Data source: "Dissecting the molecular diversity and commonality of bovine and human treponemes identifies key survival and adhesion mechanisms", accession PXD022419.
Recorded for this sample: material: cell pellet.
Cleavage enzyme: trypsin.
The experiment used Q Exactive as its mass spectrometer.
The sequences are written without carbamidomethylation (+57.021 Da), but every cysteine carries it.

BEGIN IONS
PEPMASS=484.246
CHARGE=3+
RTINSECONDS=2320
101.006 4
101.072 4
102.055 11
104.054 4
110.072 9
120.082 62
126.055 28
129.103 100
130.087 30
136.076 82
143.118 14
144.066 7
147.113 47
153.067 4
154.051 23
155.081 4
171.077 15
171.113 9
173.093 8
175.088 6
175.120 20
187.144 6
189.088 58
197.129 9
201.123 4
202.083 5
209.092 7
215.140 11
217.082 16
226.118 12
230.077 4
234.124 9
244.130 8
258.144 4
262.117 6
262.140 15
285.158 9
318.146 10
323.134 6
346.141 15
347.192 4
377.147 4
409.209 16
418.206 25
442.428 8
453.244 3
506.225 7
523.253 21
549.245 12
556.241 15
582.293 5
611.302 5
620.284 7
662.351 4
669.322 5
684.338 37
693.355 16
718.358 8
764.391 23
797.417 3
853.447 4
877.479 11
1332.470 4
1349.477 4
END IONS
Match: SENDKLAGINFDK
Probability correct: 0.99
Also possible: none
Modifications: none
Explained intensity: 50%
Residues the ladder does not order: S1-E2, N3-K5, G8-I9
Matched peaks: 102.055 Imm-E, 120.082 Imm-F, 129.103 y1-H2O, 130.087 y1-NH3, 147.113 y1, 189.088 a2, 217.082 b2, 244.130 y2-H2O, 262.140 y2, 285.158 internal GIN, 377.147 internal NFD, 409.209 y3, 506.225 y4-NH3, 523.253 y4, 556.241 b5-H2O, 669.322 b6-H2O, 693.355 y6, 764.391 y7, 877.479 y8